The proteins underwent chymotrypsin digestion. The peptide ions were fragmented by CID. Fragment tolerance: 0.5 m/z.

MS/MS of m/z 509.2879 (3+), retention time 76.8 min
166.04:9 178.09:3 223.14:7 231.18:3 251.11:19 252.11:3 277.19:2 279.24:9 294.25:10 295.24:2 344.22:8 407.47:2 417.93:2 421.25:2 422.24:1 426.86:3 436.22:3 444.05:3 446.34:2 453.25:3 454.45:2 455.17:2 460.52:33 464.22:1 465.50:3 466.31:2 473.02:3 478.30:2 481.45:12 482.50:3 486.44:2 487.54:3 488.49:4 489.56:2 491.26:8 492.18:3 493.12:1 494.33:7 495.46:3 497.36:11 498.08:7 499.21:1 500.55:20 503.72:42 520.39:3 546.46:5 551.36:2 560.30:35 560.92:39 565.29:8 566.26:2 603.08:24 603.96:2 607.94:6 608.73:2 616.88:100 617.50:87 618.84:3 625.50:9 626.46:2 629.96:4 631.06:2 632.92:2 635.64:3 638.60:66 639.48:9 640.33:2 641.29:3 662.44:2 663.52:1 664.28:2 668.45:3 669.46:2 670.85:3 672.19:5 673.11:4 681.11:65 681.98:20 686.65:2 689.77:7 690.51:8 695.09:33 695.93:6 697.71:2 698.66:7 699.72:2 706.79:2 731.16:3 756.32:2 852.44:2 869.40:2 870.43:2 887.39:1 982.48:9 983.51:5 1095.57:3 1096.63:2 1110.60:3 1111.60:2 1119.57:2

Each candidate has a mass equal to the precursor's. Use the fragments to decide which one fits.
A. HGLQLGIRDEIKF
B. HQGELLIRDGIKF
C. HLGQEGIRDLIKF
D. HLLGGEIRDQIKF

Candidate C: HLGQEGIRDLIKF. Number of matched b and y ions: 12 for A, 12 for B, 18 for C and 13 for D.

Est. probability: 0.99
Peaks accounted for:
* 166.04 = y(1)
* 223.14 = a(2)
* 251.11 = b(2)
* 277.19 = y(2)-NH3
* 294.25 = y(2)
* 436.22 = b(4)
* 481.45 = y(8)^2
* 520.39 = y(4)
* 560.30 = b(10)^2
* 565.29 = b(5)
* 566.26 = b(5)+i
* 616.88 = b(11)^2
* 638.60 = y(11)^2
* 681.11 = b(12)^2
* 695.09 = y(12)^2